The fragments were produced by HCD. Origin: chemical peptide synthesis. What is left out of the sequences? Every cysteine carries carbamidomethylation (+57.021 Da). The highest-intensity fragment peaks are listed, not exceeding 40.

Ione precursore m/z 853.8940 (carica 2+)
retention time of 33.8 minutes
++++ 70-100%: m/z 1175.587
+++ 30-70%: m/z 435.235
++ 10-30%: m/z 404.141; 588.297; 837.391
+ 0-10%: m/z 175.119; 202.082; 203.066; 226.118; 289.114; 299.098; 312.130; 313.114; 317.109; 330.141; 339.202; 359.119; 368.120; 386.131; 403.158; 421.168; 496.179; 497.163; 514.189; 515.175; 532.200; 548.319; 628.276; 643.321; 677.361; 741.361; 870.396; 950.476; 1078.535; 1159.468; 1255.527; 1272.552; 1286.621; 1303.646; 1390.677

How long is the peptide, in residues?
14 residues in total.

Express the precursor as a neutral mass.
Neutral mass: 1705.773 Da; formula: (m/z − 1.00728) × 2.

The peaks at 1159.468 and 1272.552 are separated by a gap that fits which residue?
Spacing 113.084 -> leucine or isoleucine (L/I), residue mass 113.084.

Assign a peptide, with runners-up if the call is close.
- DSNSQPQLCEIPYR [0.99]

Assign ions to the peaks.
175.12 = y1, 435.24 = y3, 548.32 = y4, 677.36 = y5, 837.39 = y6, 950.48 = y7, 1078.54 = y8, 1175.59 = y9, 588.30 = y9(2+), 1303.65 = y10, 1390.68 = y11, 203.07 = b2, 317.11 = b3, 404.14 = b4, 532.20 = b5, 870.40 = b8, 1159.47 = b10, 1272.55 = b11, 1286.62 = y10-NH3, 643.32 = y10-H2O(2+), 299.10 = b3-H2O, 386.13 = b4-H2O, 514.19 = b5-H2O, 515.18 = b5-NH3, 1255.53 = b11-NH3, 289.11 = a3, 202.08 = internal-SN, 226.12 = internal-QP, 312.13 = internal-NSQ-H2O, 330.14 = internal-NSQ, 339.20 = internal-PQL, 628.28 = internal-PQLCE, 741.36 = internal-PQLCEI

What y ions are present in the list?
y1, y3, y4, y5, y6, y7, y8, y9, y10 and y11.

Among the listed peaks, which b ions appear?
b2, b3, b4, b5, b8, b10 and b11.

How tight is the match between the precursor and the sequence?
Calc. m/z 853.8938, error +0.3 ppm.

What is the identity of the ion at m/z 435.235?
What appears at m/z 435.235 is y3, namely the last 3 residues (PYR), charge 1+.